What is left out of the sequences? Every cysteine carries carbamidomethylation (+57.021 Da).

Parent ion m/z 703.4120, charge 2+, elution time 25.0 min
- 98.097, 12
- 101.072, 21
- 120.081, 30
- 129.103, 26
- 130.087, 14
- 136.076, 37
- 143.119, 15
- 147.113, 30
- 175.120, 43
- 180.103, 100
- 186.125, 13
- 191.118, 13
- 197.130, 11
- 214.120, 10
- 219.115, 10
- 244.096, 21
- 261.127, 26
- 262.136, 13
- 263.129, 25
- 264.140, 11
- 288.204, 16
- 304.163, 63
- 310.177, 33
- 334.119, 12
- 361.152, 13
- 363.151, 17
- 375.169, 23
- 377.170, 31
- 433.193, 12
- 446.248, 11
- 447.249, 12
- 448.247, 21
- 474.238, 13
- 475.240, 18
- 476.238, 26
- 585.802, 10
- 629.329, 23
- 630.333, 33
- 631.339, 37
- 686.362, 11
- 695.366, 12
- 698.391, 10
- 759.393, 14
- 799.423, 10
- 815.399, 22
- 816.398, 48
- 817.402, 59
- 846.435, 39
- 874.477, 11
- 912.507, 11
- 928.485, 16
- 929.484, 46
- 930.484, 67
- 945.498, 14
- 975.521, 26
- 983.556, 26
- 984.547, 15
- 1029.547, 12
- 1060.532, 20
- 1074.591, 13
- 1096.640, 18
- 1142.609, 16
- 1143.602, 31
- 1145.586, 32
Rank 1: K[+14.0157]QALQDTLALYK
Match confidence: 35%
Observed mass: 1404.809 Da
Annotated peaks:
ion	m/z
immonium Q	101.07
y(1)-H2O+	129.10
y(1)-NH3+	130.09
immonium Y	136.08
y(1)+	147.11
y(2)+	310.18
b(8)-NH3++	448.25
b(6)+	698.39
b(9)+	983.56
b(10)+	1096.64

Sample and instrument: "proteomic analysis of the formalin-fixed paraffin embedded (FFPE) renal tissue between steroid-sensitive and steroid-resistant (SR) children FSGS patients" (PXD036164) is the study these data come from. The specimen is from Homo sapiens. Sample details: material: kidney biopsy, formalin-fixed paraffin-embedded; clinical group: focal segmental glomerulosclerosis (children). For digestion, trypsin was used. Recorded with HCD fragmentation (instrument: Q Exactive HF).